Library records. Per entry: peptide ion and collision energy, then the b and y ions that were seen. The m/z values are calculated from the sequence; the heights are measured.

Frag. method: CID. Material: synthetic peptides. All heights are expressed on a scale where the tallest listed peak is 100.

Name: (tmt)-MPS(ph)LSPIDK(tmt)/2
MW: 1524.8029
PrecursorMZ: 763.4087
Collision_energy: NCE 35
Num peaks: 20
351.223 2 y4++
361.211 93 b1
376.276 100 y1
394.739 2 y5++
458.263 14 b2
491.303 11 y2
534.781 10 y7++
583.307 10 y8++
604.387 9 y3
625.262 5 b3
701.440 88 y4
738.346 15 b4
788.472 54 y5
825.378 14 b5
901.556 41 y6
922.431 2 b6
1035.515 4 b7
1068.554 65 y7
1150.542 30 b8
1165.607 37 y8

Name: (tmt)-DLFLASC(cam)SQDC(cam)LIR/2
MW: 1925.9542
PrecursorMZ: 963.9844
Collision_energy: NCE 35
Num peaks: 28
288.203 1 y2
345.197 44 b1
401.287 3 y3
458.281 44 b2
526.237 1 y8++
561.318 100 y4
605.350 85 b3
676.345 9 y5
718.434 81 b4
735.347 1 y12++
789.471 73 b5
791.889 2 y13++
804.403 7 y6
876.503 26 b6
891.435 20 y7
1036.533 12 b7
1051.466 22 y8
1123.566 8 b8
1138.498 77 y9
1209.535 88 y10
1251.624 8 b9
1322.619 61 y11
1366.651 80 b10
1469.688 44 y12
1526.682 6 b11
1582.772 35 y13
1639.766 9 b12
1752.850 19 b13

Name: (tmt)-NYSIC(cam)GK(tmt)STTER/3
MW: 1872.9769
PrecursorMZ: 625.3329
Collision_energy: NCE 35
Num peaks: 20
304.162 1 y2
344.213 11 b1
405.209 3 y3
475.777 3 y6++
504.288 8 y7++
506.257 6 y4
507.276 10 b2
584.303 11 y8++
593.289 24 y5
594.308 29 b3
640.845 21 y9++
684.361 25 y10++
707.393 12 b4
735.395 14 b9++
765.893 12 y11++
785.919 19 b10++
850.440 100 b11++
867.423 4 b5
1007.568 1 y7
1167.599 3 y8

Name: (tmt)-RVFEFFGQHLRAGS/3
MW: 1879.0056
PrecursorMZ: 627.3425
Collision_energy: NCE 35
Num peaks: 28
320.680 25 y6++
381.229 67 b4++
386.271 17 b1
390.210 33 y4
413.220 17 y8++
454.763 42 b5++
485.340 17 b2
486.754 17 y9++
503.294 67 y5
528.297 83 b6++
556.808 100 b7++
560.288 33 y10++
620.837 67 b8++
640.353 75 y6
689.367 75 b9++
698.344 8 y12++
745.909 42 b10++
761.451 33 b4
768.411 17 y7
823.959 8 b11++
825.433 83 y8
887.989 8 b13++
908.519 25 b5
972.501 17 y9
1055.588 8 b6
1112.609 8 b7
1119.569 17 y10
1240.668 17 b8

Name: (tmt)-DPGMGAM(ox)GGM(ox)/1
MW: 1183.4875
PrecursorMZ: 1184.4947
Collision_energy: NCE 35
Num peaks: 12
345.197 2 b1
499.271 4 b3
555.190 1 y6
630.312 11 b4
686.231 2 y7
687.333 7 b5
743.252 1 y8
758.370 21 b6
840.305 100 y9
905.406 11 b7
962.427 6 b8
1019.449 20 b9

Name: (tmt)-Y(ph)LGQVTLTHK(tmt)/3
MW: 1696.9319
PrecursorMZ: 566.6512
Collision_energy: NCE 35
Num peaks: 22
257.171 43 y2++
307.695 35 y3++
364.237 15 y4++
376.276 71 y1
414.761 37 y5++
464.295 15 y6++
473.200 6 b1
513.335 100 y2
528.324 14 y7++
586.284 7 b2
613.377 9 y9++
614.382 74 y3
643.305 10 b3
661.839 18 b9++
727.466 21 y4
771.364 83 b4
828.514 15 y5
870.432 36 b5
927.582 5 y6
971.480 5 b6
1084.564 4 b7
1185.612 1 b8

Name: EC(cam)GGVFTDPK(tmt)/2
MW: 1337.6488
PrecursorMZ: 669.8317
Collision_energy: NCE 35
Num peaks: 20
290.081 2 b2
376.276 18 y1
404.123 1 b4
418.739 18 y5++
468.274 4 y6++
473.328 100 y2
496.784 2 y7++
503.192 14 b5
525.295 4 y8++
588.355 36 y3
605.310 22 y9++
650.260 22 b6
689.403 44 y4
751.308 9 b7
836.472 68 y5
866.335 23 b8
935.540 5 y6
963.388 6 b9
992.561 4 y7
1049.583 7 y8

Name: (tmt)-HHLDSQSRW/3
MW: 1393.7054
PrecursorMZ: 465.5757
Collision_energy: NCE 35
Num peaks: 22
205.097 2 y1
252.648 45 b2++
288.648 1 y4++
309.190 31 b3++
332.164 2 y5++
361.198 4 y2
367.229 100 b1
389.678 3 y6++
410.219 11 b5++
446.220 11 y7++
448.230 37 y3
474.248 9 b6++
504.288 46 b2
514.749 20 y8++
517.764 4 b7++
576.289 9 y4
595.815 13 b8++
617.372 2 b3
663.321 31 y5
732.399 1 b4
778.348 43 y6
891.432 8 y7

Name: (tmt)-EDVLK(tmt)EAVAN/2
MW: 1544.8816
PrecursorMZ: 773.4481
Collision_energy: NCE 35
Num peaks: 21
359.213 4 b1
474.240 21 b2
487.298 2 y7++
503.246 2 y5
522.329 9 b5++
573.308 11 b3
586.850 22 b6++
594.345 1 y9++
622.369 69 b7++
671.903 100 b8++
686.392 10 b4
707.421 92 b9++
860.504 3 y6
973.588 5 y7
1043.650 3 b5
1072.656 12 y8
1172.693 2 b6
1187.683 8 y9
1243.730 1 b7
1342.798 1 b8
1413.835 1 b9

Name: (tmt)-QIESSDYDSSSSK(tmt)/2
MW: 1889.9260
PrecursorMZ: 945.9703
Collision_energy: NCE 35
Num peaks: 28
358.229 27 b1
376.276 15 y1
463.308 11 y2
471.313 17 b2
550.340 8 y3
559.264 1 y8++
600.355 33 b3
602.780 3 y9++
637.372 12 y4
687.387 17 b4
710.818 2 y11++
724.404 100 y5
767.359 4 y12++
774.419 13 b5
839.431 14 y6
889.446 92 b6
1002.494 64 y7
1052.510 8 b7
1117.521 8 y8
1167.537 73 b8
1204.553 11 y9
1254.569 4 b9
1291.585 32 y10
1341.601 4 b10
1420.628 22 y11
1428.633 3 b11
1515.665 8 b12
1533.712 21 y12

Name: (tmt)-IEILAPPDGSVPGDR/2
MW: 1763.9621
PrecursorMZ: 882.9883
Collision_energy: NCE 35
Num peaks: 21
343.254 33 b1
344.175 2 y7++
444.220 14 y4
472.297 28 b2
543.289 2 y5
585.381 29 b3
687.342 73 y7
698.465 53 b4
769.502 100 b5
802.369 8 y8
866.555 2 b6
899.422 3 y9
996.474 76 y10
1067.512 25 y11
1078.635 29 b8
1180.596 17 y12
1222.688 1 b10
1293.680 10 y13
1321.756 6 b11
1422.722 11 y14
1590.858 6 b14